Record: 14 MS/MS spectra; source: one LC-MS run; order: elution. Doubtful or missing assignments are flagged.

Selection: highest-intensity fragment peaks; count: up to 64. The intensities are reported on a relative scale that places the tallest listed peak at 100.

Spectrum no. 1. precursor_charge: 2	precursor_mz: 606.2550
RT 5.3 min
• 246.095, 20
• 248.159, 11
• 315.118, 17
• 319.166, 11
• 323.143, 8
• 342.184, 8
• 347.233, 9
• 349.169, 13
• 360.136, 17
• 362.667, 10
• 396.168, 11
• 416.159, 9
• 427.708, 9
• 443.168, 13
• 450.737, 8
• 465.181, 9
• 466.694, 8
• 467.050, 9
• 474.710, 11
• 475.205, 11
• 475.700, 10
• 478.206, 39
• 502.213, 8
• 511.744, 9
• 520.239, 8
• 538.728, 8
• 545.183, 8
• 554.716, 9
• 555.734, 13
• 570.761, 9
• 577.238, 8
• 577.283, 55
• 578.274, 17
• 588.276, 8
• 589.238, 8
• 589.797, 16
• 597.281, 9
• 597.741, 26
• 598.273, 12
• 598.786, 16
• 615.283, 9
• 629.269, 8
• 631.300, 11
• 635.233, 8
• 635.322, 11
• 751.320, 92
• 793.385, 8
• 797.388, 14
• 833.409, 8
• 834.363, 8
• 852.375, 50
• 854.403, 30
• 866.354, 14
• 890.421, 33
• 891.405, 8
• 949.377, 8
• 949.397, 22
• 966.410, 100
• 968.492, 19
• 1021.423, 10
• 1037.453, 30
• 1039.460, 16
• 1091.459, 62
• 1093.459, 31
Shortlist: {"C(pam)ANTC(pam)VEC(pam)R": "firm, 99%"}
Molecular formula: C45H78N16O17S3
Monoisotopic mass: 1210.4893 Da
Ions assigned:
b2: 246.095
y2: 349.169
b3: 360.136
b4-H2O: 443.168
y7-H2O^2: 474.710
y7-NH3^2: 475.205
y3: 478.206
y4: 577.283
p-NH3^2: 597.741
b5: 635.233
y5: 751.320
y6-H2O: 834.363
y6: 852.375
y7-NH3: 949.377
y7: 966.410
y8: 1037.453

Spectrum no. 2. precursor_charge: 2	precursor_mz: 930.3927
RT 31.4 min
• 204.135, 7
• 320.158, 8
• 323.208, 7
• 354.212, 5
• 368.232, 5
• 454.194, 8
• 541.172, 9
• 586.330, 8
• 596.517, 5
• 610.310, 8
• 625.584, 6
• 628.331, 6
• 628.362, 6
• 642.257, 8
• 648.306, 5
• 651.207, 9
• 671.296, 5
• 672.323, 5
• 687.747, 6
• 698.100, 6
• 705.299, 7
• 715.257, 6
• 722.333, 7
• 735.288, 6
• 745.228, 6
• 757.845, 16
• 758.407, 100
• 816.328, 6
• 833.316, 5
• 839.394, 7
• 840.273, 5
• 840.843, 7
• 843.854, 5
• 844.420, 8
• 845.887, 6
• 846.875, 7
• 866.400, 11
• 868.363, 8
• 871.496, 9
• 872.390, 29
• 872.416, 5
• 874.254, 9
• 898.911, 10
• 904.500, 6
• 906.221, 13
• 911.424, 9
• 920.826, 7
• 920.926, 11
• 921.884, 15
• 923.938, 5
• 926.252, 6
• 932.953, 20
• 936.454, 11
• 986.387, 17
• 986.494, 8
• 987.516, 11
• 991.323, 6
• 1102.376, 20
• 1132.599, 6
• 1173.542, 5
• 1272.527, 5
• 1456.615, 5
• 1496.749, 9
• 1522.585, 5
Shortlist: no peptide assigned

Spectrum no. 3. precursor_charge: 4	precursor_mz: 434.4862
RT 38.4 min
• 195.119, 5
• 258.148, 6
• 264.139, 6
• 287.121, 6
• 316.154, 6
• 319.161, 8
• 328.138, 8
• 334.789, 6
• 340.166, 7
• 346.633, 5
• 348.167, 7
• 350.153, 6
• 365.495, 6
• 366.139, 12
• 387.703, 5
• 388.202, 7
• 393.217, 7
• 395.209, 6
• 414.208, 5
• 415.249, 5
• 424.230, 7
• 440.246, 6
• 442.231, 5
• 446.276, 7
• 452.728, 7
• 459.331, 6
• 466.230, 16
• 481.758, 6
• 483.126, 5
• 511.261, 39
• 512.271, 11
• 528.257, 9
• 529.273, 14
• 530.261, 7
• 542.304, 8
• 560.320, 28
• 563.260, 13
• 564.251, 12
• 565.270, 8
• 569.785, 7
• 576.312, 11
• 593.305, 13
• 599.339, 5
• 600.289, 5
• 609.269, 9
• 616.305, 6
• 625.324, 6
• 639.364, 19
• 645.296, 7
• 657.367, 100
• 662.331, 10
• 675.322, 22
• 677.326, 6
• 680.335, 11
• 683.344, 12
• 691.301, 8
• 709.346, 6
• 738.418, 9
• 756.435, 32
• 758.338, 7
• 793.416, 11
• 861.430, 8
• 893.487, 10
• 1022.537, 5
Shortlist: {"(fo)-IGSLDNITHVPGGGNKK": "tentative, 50%", "IGSLDNIT(fo)HVPGGGNKK": "speculative, 35%"}
Localization is not certain.
Ions assigned (best match):
a3: 258.148
y4: 446.276
int. PGGGNK: 511.261
y6: 560.320
y7: 657.367
y8: 756.435
y9: 893.487

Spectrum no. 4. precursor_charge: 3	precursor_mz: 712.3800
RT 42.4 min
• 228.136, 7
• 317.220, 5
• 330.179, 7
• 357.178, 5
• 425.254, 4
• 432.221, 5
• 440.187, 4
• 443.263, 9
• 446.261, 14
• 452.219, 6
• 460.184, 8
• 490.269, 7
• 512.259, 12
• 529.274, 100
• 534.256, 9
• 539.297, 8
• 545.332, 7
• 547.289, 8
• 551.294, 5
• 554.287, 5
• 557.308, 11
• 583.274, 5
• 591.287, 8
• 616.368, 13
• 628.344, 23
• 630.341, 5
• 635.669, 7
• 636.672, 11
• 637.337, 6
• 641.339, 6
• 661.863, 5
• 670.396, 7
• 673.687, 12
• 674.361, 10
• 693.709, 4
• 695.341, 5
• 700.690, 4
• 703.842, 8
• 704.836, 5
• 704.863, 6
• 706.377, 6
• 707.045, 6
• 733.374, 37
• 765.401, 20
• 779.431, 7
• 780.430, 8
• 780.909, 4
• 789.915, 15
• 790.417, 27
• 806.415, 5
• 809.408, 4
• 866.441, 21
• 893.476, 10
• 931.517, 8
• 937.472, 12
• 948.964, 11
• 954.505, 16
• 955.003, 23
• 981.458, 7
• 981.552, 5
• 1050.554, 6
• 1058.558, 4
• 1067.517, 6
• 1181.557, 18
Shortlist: {"VQSK(gg)IGSLDNITHVPGGGNK": "good, 90%"}
Molecular formula: C90H151N29O31
Monoisotopic mass: 2134.1131 Da
Ions assigned:
b2: 228.136
int. SK(gg): 330.179
int. SK(gg)I-H2O: 425.254
y5: 432.221
int. SK(gg)I: 443.263
y10^2: 490.269
y6: 529.274
b4-H2O: 539.297
y11^2: 547.289
b4: 557.308
y7: 628.344
y18^3: 636.672
b5: 670.396
y14^2: 704.863
p-H2O^3: 706.377
y15^2: 733.374
y8: 765.401
y16-H2O^2: 780.909
y16^2: 789.915
y16^2 iso1: 790.417
y9: 866.441
y18^2: 954.505
y18^2 iso1: 955.003

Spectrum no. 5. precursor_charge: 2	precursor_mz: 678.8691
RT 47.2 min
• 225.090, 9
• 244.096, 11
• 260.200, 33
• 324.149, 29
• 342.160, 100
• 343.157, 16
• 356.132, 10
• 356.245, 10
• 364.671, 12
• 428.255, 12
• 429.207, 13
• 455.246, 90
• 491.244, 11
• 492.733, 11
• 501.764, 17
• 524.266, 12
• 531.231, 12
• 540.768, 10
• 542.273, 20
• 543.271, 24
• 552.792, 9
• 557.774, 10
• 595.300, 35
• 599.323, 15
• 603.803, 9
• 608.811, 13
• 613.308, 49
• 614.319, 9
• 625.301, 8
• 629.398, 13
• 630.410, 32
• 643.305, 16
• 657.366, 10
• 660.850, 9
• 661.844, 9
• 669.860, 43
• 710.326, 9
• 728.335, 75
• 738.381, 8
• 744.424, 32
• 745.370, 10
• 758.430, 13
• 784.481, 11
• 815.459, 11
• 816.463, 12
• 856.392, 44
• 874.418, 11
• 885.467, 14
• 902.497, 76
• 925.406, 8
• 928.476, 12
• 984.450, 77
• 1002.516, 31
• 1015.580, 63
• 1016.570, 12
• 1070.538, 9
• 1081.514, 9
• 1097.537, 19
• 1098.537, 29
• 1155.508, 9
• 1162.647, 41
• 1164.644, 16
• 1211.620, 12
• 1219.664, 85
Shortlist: {"HGFLSADQQLIK": "firm, 99%"}
Molecular formula: C61H97N17O18
Monoisotopic mass: 1355.7197 Da
Ions assigned:
y2: 260.200
b3-H2O: 324.149
b3: 342.160
b7^2: 364.671
b4: 455.246
b9^2: 492.733
b5-H2O: 524.266
b10-NH3^2: 540.768
b5: 542.273
b6-H2O: 595.300
b6: 613.308
y5: 629.398
p-H2O^2: 669.860
b7-H2O: 710.326
b7: 728.335
y6: 744.424
y7: 815.459
b8: 856.392
y8-NH3: 885.467
y8: 902.497
b9: 984.450
y9: 1015.580
b10: 1097.537
y10: 1162.647
y11: 1219.664

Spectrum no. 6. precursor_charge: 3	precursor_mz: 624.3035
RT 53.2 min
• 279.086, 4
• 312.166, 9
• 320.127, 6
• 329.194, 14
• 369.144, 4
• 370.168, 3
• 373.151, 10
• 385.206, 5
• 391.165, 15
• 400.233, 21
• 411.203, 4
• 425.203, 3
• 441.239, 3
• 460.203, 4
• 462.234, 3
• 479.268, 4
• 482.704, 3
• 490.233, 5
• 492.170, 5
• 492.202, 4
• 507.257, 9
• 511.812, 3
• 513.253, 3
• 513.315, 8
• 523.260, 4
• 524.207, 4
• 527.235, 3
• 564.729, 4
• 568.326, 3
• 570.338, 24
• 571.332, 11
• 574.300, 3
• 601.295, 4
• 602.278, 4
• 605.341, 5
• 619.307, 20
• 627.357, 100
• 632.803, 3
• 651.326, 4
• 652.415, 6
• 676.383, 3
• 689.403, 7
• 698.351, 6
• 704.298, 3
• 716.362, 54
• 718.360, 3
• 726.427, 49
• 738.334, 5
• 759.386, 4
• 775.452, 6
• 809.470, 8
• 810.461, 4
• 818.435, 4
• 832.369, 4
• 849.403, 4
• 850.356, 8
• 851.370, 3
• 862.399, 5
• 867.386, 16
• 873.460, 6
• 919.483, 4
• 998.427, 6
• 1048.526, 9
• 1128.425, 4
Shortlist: {"R(cit)SYVSSGEMM(ox)VGGLAPGR": "good, 85%"}
Molecular formula: C77H127N23O27S2
Monoisotopic mass: 1869.8713 Da
Ions assigned:
int. MM(ox): 279.086
y3-NH3: 312.166
y3: 329.194
b3-NH3: 391.165
y4: 400.233
b4-NH3: 490.233
b4: 507.257
y5: 513.315
y6: 570.338
y7: 627.357
y8: 726.427
b8-NH3: 850.356
b8: 867.386
y9: 873.460
b9: 998.427

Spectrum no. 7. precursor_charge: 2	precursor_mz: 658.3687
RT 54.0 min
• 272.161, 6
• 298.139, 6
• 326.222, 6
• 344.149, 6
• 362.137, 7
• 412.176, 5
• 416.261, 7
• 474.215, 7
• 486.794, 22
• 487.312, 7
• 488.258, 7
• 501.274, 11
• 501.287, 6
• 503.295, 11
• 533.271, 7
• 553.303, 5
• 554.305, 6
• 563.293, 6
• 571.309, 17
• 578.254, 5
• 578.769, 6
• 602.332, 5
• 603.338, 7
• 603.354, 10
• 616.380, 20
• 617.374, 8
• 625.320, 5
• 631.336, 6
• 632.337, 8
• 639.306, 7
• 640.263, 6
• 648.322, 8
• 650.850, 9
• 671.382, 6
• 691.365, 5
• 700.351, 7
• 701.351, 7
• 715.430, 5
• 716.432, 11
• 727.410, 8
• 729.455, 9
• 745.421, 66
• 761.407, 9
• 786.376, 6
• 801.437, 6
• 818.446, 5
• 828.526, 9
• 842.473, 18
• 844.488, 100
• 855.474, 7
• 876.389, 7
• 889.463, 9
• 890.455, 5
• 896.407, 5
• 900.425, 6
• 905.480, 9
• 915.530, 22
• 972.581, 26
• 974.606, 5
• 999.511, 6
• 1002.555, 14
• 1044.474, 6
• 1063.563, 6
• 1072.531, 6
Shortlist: {"DDLKVELSQLR": "firm, 99%"}
Molecular formula: C56H98N16O20
Monoisotopic mass: 1314.7143 Da
Ions assigned:
b3: 344.149
y3: 416.261
y8^2: 486.794
y4: 503.295
b5-H2O: 553.303
b5: 571.309
y5: 616.380
b6: 700.351
y6-H2O: 727.410
y6: 745.421
y7: 844.488
y8: 972.581

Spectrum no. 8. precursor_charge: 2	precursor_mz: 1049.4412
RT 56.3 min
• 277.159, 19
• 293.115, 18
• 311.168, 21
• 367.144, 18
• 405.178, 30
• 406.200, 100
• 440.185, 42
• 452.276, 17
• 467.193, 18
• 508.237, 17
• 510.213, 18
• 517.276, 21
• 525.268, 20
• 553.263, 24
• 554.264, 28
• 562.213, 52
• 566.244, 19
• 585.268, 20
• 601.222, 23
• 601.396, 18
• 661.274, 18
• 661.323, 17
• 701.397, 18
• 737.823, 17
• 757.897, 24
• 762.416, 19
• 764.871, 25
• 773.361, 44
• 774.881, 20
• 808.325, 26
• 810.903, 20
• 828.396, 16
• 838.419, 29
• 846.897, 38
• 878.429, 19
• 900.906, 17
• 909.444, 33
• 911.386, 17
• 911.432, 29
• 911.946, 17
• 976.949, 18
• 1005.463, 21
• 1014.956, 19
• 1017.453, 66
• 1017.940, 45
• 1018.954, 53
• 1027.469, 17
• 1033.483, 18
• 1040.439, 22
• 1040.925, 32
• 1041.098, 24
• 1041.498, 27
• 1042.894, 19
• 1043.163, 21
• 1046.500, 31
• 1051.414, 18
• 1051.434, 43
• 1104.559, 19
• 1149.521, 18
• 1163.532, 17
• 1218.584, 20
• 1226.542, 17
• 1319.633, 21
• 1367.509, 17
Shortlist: {"(fo)-QEFEVM(ox)EDHAGTYGLGDR": "tentative, 40%"}
Ions assigned:
a3: 405.178
y5: 517.276
b4: 562.213
b5: 661.274
b6: 808.325
y8: 838.419
y9: 909.444
p-CH4SO^2: 1017.453
p-H2O^2: 1040.439
p-NH3^2: 1040.925
y10: 1046.500

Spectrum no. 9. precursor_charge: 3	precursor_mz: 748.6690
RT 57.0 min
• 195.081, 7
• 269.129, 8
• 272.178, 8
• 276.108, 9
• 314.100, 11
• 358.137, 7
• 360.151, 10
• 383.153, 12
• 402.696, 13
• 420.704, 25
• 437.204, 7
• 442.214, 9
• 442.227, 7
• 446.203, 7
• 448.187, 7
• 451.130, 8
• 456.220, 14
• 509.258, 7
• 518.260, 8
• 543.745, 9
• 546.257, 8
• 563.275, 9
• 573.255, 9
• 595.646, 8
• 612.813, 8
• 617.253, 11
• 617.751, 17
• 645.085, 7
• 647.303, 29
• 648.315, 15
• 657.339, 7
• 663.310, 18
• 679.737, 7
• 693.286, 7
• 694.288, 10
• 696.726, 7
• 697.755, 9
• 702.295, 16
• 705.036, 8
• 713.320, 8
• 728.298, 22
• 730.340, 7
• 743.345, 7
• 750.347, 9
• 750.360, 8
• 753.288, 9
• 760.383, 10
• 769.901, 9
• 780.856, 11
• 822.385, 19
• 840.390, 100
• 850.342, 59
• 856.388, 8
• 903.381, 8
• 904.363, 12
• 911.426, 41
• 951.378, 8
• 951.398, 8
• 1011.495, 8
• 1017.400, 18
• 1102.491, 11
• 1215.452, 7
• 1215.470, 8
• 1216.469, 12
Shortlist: {"C(pam)PVAMEEADDTVAPSSTFC(pam)K selected as M+1": "good, 90%"}
Molecular formula: C93H147N23O35S3
Monoisotopic mass: 2241.9592 Da
Ions assigned:
y7^2: 420.704
b4: 442.214
y8^2: 456.220
b5: 573.255
int. PSSTFC(pam): 694.288
b6: 702.295
y6: 743.345
y7-H2O: 822.385
y7: 840.390
y8: 911.426
b9: 1017.400
b11-H2O: 1215.470
b11-H2O iso1: 1216.469

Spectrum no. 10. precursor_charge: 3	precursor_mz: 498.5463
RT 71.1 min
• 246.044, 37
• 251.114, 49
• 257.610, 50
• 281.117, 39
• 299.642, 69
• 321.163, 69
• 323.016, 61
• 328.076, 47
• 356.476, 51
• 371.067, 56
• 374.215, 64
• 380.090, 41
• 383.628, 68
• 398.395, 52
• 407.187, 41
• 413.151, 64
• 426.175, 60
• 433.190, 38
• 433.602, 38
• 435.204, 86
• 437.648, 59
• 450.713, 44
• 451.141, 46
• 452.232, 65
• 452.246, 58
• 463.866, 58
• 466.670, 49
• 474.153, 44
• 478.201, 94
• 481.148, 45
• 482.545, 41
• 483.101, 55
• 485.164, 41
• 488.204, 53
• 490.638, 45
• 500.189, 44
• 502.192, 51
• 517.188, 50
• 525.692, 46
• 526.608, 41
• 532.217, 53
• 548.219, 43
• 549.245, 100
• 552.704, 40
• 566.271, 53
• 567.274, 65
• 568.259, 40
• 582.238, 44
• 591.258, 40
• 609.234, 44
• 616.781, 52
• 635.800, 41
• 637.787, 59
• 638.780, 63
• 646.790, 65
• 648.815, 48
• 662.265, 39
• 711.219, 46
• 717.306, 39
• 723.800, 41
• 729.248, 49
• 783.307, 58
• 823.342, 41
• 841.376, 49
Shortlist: {"LSNDMM(ox)GSYAEMK selected as M+1": "speculative, 30%", "LSNDM(ox)MGSYAEMK selected as M+1": "speculative, 15%"}
Localization is not certain.
Ions assigned (best match):
y9^2: 532.217

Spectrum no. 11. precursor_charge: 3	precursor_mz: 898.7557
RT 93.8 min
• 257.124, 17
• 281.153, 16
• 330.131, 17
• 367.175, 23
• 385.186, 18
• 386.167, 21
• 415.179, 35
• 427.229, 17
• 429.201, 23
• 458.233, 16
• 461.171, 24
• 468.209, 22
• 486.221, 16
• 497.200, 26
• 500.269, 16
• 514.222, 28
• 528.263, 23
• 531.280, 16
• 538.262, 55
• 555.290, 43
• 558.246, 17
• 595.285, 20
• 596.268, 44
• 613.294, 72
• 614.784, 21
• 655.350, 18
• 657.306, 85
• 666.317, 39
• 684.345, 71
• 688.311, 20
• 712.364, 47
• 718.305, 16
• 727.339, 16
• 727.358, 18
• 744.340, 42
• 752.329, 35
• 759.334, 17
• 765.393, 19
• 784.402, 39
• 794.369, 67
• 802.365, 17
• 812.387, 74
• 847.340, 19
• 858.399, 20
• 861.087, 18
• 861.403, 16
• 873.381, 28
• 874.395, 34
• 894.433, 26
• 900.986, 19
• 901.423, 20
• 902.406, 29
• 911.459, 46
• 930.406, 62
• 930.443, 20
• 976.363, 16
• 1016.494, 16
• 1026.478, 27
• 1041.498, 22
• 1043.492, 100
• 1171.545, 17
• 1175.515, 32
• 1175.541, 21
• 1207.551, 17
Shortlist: {"VAEDLESEGLMAEEVQAVQQQEVY": "good, 90%"}
Molecular formula: C114H180N28O45S
Monoisotopic mass: 2693.2378 Da
Ions assigned:
y2: 281.153
int. AEE: 330.131
int. QQQ: 385.186
int. QQE: 386.167
b4: 415.179
int. QAVQ: 427.229
int. AEDL: 429.201
int. MAEE: 461.171
int. EEVQ: 486.221
a5: 500.269
int. QQQE: 514.222
b5: 528.263
b6: 657.306
y5: 666.317
b7: 744.340
y6: 794.369
b8: 873.381
a9: 902.406
b9: 930.406
b10: 1043.492

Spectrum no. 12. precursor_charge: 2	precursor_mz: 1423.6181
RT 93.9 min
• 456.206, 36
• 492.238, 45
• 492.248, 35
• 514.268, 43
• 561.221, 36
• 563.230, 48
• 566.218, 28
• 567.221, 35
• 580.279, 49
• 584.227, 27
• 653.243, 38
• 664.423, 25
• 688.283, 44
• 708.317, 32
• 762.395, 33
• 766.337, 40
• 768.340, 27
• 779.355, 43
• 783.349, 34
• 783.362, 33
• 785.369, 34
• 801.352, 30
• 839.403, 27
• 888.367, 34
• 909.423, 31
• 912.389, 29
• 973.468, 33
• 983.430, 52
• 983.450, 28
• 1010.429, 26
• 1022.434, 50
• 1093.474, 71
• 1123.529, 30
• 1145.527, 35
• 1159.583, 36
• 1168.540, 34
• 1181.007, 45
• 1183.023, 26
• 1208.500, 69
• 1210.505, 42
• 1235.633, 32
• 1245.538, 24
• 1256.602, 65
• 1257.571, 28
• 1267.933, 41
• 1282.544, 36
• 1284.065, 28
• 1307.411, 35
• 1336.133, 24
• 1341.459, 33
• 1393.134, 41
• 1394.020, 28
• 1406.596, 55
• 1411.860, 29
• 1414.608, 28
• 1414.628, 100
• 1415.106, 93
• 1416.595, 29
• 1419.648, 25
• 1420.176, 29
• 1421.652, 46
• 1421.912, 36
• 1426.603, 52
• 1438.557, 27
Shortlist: {"QDLEDSLQAQQ(deam)YFADANEAESWMR": "speculative, 35%", "QDLEDSLQAQ(deam)QYFADANEAESWMR": "speculative, 25%", "QDLEDSLQ(deam)AQQYFADANEAESWMR": "speculative, 25%", "QDLEDSLQAQQYFADANEAESWMR selected as M+1": "speculative, 10%"}
Ions assigned (best match):
y3: 492.238
b5-NH3: 584.227
b6: 688.283
y5: 708.317
y6: 779.355
b7-H2O: 783.349
b7: 801.352
b8-NH3: 912.389
b9-NH3: 983.430
y8: 1022.434
y9: 1093.474
y20^2: 1181.007
y10: 1208.500
y21^2: 1245.538
b11: 1257.571
p-H2O^2: 1414.608
p-NH3^2: 1415.106
y12: 1426.603

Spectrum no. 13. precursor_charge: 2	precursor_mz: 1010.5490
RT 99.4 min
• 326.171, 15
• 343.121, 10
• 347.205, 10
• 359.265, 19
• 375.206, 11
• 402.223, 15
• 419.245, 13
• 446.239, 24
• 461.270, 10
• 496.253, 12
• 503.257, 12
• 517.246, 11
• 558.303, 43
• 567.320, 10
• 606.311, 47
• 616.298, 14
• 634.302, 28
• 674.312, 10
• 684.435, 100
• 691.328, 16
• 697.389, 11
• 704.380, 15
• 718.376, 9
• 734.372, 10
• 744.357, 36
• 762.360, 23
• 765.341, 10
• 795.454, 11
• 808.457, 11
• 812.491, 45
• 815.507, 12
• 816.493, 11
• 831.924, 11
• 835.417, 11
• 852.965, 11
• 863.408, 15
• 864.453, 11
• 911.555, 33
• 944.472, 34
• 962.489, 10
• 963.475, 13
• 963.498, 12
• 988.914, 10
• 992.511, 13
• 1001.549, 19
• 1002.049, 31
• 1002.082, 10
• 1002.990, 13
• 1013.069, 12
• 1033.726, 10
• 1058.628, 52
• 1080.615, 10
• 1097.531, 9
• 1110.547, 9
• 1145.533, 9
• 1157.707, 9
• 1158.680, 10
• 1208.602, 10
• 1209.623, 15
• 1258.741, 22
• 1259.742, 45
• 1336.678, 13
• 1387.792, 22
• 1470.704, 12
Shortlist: {"FGGLAGMGATVFVQPLDLVK": "firm, 99%"}
Molecular formula: C94H150N22O25S
Monoisotopic mass: 2019.0863 Da
Ions assigned:
int. PLD: 326.171
a4: 347.205
y3: 359.265
b4: 375.206
b5: 446.239
b6: 503.257
a7: 606.311
b7-H2O: 616.298
b7: 634.302
y6: 684.435
b8: 691.328
b9-H2O: 744.357
b9: 762.360
y7-NH3: 795.454
y7: 812.491
a10: 835.417
b10: 863.408
y8: 911.555
b11-H2O: 944.472
b11: 962.489
b11 iso1: 963.498
p-H2O^2: 1001.549
p-NH3^2: 1002.049
y9: 1058.628
y10: 1157.707
b13: 1208.602
y11: 1258.741
b14: 1336.678

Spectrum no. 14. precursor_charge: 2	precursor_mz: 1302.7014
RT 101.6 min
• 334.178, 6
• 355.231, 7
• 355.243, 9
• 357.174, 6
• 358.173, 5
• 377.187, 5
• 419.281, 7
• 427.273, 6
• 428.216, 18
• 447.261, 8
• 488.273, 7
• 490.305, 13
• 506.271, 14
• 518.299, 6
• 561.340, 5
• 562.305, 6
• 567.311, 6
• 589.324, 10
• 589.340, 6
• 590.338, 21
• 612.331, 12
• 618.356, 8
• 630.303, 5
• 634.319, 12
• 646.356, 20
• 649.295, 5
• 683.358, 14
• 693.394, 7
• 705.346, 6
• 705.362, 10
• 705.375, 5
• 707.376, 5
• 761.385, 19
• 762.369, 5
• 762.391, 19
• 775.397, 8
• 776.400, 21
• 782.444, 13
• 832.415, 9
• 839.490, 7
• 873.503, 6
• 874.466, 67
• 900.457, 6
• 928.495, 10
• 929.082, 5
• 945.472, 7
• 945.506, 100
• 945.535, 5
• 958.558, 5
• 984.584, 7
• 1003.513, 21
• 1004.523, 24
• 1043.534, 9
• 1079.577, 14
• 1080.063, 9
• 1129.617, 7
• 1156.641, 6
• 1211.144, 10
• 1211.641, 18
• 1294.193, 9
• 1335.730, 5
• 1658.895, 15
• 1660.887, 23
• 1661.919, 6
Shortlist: {"LAYVAAGDLAPINAFIGGLAAQEVMK selected as M+1": "good, 90%"}
Molecular formula: C119H191N29O34S
Monoisotopic mass: 2602.3829 Da
Ions assigned:
int. AYV: 334.178
int. AQEV: 428.216
b4: 447.261
a5: 490.305
y4: 506.271
b5: 518.299
a6: 561.340
b6: 589.340
b6 iso1: 590.338
y5: 634.319
b7: 646.356
y6: 705.362
b8: 761.385
b8 iso1: 762.391
y7: 776.400
b9: 874.466
y9-H2O: 928.495
b10: 945.506
y10: 1003.513
y10 iso1: 1004.523
y16: 1658.895

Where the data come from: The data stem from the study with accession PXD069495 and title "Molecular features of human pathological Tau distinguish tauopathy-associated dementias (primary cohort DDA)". The sample was taken from Homo sapiens. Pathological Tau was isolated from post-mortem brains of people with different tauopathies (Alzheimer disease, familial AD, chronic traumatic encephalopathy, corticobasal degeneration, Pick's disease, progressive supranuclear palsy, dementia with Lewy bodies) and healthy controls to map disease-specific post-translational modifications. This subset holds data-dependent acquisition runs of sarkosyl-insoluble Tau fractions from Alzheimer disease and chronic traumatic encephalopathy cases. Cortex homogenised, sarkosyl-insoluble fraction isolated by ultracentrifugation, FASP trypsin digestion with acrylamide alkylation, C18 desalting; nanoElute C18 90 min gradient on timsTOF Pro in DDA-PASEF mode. The sample: material: cerebral cortex; clinical group: Alzheimer disease; extract: sarkosyl-insoluble fraction. Proteolytic enzyme: trypsin. Note that the instrument was timsTOF Pro.